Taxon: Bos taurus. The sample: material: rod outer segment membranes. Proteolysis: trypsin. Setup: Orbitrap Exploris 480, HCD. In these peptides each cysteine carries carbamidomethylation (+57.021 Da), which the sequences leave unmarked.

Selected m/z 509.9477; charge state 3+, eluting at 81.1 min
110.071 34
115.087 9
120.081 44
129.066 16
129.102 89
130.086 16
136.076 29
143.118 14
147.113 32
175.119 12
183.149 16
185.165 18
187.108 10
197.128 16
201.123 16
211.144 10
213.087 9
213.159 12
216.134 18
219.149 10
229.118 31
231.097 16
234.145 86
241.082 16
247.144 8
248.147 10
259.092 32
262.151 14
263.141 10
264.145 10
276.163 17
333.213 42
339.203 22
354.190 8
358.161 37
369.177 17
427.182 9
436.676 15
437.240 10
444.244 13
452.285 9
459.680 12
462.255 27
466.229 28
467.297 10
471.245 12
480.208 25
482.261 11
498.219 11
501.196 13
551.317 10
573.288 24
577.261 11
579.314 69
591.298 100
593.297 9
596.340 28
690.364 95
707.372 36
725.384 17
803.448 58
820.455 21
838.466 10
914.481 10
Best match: EEKPLQLVEEVSK - very strong
Chemical formula: C67H114N16O24
Theoretical neutral mass: 1526.8192 Da
Error: +1.4 ppm
Explained intensity: 72%
Cleavages seen: 8 of 12
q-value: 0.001
Measured neutral mass: 1526.821 Da
Order taken from the database: K3-Q6
Assignments: 591.298: y5+, 690.364: y6+, 129.102: y1-H2O+, 234.145: y2+, 579.314: b5-H2O+, 803.448: y7+, 333.213: y3+, 358.161: internal VEE, 707.372: b6-H2O+, 147.113: y1+, 259.092: b2+, 229.118: internal VE, 466.229: b4-H2O+, 462.255: y4+, 573.288: y5-H2O+, 339.203: internal PLQ, 820.455: b7-H2O+, 216.134: y2-H2O+, 185.165: internal LV-CO, 369.177: b3-H2O+, 725.384: b6+, 201.123: internal VE-CO, 231.097: a2+, 130.086: y1-NH3+, 183.149: internal PL-CO, 241.082: b2-H2O+, 444.244: y4-H2O+, 471.245: internal LVEE, 213.159: internal LV, 914.481: y8-NH3+, 467.297: internal KPLQ, 211.144: internal PL, 187.108: internal VS, 838.466: b7+, 452.285: internal PLQL, 354.190: b6-H2O++